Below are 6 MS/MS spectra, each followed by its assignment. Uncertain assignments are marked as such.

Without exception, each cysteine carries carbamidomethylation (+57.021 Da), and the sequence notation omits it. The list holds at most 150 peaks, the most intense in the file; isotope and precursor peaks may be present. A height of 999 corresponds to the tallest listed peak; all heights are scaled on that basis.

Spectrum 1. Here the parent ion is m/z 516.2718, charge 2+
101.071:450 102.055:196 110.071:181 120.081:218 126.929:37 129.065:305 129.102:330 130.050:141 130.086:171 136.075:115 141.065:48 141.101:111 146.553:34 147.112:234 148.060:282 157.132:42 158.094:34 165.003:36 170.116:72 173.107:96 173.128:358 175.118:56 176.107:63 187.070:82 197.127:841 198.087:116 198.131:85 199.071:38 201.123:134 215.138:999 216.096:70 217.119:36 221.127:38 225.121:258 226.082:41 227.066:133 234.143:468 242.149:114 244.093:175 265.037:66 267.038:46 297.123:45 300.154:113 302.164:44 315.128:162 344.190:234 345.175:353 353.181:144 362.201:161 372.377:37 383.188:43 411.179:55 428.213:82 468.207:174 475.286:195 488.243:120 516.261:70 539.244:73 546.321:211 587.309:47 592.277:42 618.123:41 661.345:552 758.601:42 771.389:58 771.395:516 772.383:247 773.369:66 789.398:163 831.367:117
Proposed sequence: no reliable match

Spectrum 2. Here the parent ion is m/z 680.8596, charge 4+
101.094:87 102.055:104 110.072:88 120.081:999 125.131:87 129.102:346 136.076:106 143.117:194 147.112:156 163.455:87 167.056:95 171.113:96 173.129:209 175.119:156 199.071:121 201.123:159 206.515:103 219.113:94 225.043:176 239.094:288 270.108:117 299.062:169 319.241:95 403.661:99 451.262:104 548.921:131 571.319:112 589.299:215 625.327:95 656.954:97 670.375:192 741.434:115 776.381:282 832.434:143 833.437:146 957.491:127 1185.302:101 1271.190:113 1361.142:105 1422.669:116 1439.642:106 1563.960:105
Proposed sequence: KQNTVVAESLVFATNQASPFHIYR
Confidence in the match: 90%
Other contenders: nothing close
Formula: C123H190N34O36 | Precursor error: +0.4 ppm | Bonds covered: 8 of 23 | Source protein: Oxidoreductase (DASC09_000810, A0AAV5QDN1)
Peak labels: y1 = 175.119 | y3 = 451.262 | y6 = 832.434 | y13++ = 776.381 | b5 = 571.319 | b6 = 670.375 | b7 = 741.434 | b9 = 957.491 | b2-H2O++ = 120.081 | E immonium = 102.055 | H immonium = 110.072 | Y immonium = 136.076 | y6 isotope = 833.437

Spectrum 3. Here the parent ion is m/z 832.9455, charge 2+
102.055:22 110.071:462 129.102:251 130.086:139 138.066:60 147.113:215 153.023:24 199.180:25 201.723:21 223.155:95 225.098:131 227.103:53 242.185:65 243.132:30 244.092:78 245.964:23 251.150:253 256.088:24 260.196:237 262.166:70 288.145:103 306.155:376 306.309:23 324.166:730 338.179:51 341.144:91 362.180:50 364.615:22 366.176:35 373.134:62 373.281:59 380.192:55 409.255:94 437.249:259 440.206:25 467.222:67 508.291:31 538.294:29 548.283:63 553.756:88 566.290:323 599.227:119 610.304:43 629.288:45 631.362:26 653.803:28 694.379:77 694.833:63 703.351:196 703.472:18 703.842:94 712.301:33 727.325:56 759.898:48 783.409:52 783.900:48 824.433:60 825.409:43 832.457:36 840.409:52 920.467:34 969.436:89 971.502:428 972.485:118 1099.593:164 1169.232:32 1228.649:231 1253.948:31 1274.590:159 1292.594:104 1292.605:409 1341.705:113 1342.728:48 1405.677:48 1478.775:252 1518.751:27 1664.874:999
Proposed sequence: no peptide assigned

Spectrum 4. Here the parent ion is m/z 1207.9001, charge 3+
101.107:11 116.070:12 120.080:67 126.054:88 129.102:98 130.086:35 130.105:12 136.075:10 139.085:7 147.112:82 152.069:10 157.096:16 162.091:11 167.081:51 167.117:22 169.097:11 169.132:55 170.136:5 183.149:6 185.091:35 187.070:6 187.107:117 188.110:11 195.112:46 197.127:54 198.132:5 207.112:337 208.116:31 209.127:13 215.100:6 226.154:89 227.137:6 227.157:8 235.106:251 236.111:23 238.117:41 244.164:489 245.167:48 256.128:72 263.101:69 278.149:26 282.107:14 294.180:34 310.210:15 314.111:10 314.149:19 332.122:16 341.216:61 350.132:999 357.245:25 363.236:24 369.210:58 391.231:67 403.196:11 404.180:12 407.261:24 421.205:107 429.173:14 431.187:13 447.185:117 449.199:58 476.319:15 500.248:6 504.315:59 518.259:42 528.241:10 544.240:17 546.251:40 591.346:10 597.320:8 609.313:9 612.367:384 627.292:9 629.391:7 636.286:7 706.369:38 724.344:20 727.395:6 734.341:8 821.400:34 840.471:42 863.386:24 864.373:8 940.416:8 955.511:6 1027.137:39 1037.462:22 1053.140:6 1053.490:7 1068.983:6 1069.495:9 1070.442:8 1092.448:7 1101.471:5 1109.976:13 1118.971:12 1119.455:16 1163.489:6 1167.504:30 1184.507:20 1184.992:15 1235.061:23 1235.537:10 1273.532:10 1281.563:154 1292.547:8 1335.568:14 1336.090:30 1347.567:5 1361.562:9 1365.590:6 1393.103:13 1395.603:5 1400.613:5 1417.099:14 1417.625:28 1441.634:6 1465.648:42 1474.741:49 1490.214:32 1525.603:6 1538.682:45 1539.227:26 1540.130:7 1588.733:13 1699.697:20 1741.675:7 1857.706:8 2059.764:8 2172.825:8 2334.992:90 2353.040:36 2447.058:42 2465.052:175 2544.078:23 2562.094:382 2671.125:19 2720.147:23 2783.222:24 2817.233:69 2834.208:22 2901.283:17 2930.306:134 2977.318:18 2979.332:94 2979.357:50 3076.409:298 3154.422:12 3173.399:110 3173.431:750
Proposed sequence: SYDIPPPVIADDSDFSQANDERYADLDPSALPK
Confidence in the match: 60%
Other contenders: nothing close
Peak labels: y1 = 147.112 | y2 = 244.164 | y3 = 357.245 | y6 = 612.367 | y7 = 727.395 | y8 = 840.471 | y9 = 955.511 | y13 = 1474.741 | y1-H2O = 129.102 | y1-NH3 = 130.086 | y2-H2O = 226.154 | y2-NH3 = 227.137 | y26-H2O++ = 1417.625 | K immonium = 101.107 | F immonium = 120.080 | Y immonium = 136.075 | y1-H2O isotope = 130.105 | y2-H2O isotope = 227.157 | y2 isotope = 245.167

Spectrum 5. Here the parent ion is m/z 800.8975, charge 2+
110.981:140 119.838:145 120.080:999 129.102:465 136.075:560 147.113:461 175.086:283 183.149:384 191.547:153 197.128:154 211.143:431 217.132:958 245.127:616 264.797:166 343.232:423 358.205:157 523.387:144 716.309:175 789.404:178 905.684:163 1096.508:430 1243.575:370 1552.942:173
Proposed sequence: IPFFGSYTETDPVK
Confidence in the match: 90%
Other contenders: nothing close
Formula: C76H109N15O23 | Precursor error: -1.0 ppm | Bonds covered: 5 of 13 | Source protein: Signal recognition particle 54 kDa protein (DASC09_024530, A0AAV5QLT4)
Peak labels: y1 = 147.113 | y3 = 343.232 | y10 = 1096.508 | y11 = 1243.575 | b2 = 211.143 | y1-H2O = 129.102 | a2 = 183.149 | internal PV = 197.128 | internal PF-CO = 217.132 | internal PF = 245.127 | F immonium = 120.080 | Y immonium = 136.075

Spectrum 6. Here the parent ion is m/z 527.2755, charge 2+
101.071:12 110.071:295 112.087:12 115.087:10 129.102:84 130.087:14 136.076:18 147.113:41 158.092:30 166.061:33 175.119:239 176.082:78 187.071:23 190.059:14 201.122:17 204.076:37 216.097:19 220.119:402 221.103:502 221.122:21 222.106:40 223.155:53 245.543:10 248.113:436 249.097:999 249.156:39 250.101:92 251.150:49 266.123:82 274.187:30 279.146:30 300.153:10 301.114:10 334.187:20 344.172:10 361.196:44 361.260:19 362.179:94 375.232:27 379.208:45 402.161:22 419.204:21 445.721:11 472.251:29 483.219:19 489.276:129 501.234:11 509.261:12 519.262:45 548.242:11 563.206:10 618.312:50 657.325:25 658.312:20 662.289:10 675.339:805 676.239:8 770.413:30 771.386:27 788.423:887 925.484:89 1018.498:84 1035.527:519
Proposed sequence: QHLWNDLK
Confidence in the match: 75%
Other contenders: nothing close
Peak labels: y1 = 147.113 | y4 = 489.276 | y5 = 675.339 | y6 = 788.423 | y7 = 925.484 | b2 = 266.123 | b3 = 379.208 | y1-H2O = 129.102 | y1-NH3 = 130.087 | y5-H2O = 657.325 | y5-NH3 = 658.312 | y6-H2O = 770.413 | y6-NH3 = 771.386 | b2-H2O = 248.113 | b2-NH3 = 249.097 | b3-H2O = 361.196 | b3-NH3 = 362.179 | b5-NH3 = 662.289 | a1 = 101.071 | internal HL-CO = 223.155 | internal HL = 251.150 | H immonium = 110.071 | b2-NH3 isotope = 250.101

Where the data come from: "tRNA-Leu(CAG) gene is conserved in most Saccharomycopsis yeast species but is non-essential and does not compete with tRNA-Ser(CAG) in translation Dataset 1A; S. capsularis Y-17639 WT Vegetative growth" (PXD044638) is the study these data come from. The specimen is from Saccharomycopsis capsularis. The study tests whether the conserved tRNA-Leu(CAG) gene in Saccharomycopsis yeasts leads to leucine translation of CUG codons, which are normally read as serine. This dataset holds proteomics of wild-type S. capsularis grown vegetatively on YPD agar, measured as whole cell lysates or pseudo-fractions. Protease used: trypsin. Acquisition instrument: Q Exactive. These are deconvoluted peaks, so an ion of higher charge, the precursor included, can appear at its 1+ m/z.